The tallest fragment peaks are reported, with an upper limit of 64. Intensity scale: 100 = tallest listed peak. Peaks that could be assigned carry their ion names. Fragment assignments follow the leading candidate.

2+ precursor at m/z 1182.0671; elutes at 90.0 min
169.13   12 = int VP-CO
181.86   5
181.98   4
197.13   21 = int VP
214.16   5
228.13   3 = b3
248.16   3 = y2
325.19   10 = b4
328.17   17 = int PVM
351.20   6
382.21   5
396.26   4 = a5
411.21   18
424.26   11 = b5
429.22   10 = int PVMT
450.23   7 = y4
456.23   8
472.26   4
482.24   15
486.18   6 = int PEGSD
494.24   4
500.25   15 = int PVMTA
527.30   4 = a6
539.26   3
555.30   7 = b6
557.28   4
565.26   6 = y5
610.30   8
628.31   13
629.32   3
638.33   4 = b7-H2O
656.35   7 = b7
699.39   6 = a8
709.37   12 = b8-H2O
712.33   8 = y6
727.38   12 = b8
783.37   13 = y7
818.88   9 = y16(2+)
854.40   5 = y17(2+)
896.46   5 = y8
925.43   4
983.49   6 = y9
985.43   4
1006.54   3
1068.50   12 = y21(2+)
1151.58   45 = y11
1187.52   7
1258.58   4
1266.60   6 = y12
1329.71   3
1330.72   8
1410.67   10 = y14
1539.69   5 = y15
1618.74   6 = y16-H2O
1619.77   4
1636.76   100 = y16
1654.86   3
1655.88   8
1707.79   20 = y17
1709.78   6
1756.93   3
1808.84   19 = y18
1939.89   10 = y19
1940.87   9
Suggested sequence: AGVPVMTAPEGSDPASLAFDAMTK, probability 99%
Modified residues: none; Chemical formula: C102H163N25O35S2; Calculated monoisotopic mass: 2362.1185 Da; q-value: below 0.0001; From protein: Signal recognition particle receptor FtsY (ftsY, A1B3C1); Location: 196-219; Protein's organism: Paracoccus denitrificans

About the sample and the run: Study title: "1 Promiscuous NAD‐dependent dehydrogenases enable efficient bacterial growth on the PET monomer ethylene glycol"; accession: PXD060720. organism=Paracoccus denitrificans SD1. Sample details: material: cells. Digest: trypsin. The instrument was Orbitrap Exploris 480, and the fragmentation method was HCD.